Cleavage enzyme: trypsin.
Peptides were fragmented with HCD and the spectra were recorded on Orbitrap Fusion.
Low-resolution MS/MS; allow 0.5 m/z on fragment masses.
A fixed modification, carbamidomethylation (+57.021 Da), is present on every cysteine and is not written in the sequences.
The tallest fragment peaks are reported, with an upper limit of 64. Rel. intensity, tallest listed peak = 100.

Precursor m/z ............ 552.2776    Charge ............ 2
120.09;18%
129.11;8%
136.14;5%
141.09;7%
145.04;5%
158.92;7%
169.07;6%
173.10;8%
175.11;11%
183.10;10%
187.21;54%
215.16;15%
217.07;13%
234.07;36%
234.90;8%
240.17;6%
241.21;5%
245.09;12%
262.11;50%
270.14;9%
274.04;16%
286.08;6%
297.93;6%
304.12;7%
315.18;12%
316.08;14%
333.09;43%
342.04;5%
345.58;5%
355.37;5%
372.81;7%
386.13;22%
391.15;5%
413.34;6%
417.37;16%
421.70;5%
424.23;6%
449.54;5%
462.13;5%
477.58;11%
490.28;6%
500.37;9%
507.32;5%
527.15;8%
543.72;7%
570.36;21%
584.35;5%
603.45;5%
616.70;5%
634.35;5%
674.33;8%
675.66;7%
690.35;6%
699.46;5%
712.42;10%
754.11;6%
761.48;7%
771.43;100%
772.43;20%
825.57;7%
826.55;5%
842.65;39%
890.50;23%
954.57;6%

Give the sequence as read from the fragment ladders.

The uncharged mass of the precursor at m/z 552.2776 (2+) is 1102.541 Da.

y series read C-terminus first; origin at water plus a proton (19.018):
y1 175.11: +156.09 = R
y2 304.12: +129.01 = E
y3 417.37: +113.25 = L/I
y ion 603.45: +186.08 = tentatively W, or A + D, or E + G, or S + V, order unknown
y ion 674.33: +70.88 = A
y ion 771.43: +97.10 = P
y ion 842.65: +71.22 = A
Interval from the last y ion to the full peptide (MH+): 260.90 = tentatively C(+57.02) + T, or F + N, or M(+15.99) + N, order unknown

b fragments, read from the N-terminus, starting with one proton (1.007):
b2 262.11: +261.10 = tentatively C(+57.02) + T, or F + N, or M(+15.99) + N, order unknown
b3 333.09: +70.98 = A

Result: (261.10 Da)APA(186.08 Da)LER, incomplete where a mass is shown. L is written for L/I.

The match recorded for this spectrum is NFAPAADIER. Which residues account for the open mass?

261.10 Da is NF, whose residues add up to 261.111.
186.08 Da is AD, whose residues add up to 186.064.
Peptide mass: 1102.541 Da (calculated).

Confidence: 99%
Fragment assignments: 120.09 (immonium F), 175.11 (y1), 234.07 (a2), 245.09 (b2-17), 262.11 (b2), 286.08 (y2-18), 304.12 (y2), 315.18 (b3-18), 316.08 (b3-17), 333.09 (b3), 386.13 (y7^2), 417.37 (y3), 421.70 (y8^2), 603.45 (y5), 674.33 (y6), 771.43 (y7), 772.43 (y7+i), 842.65 (y8)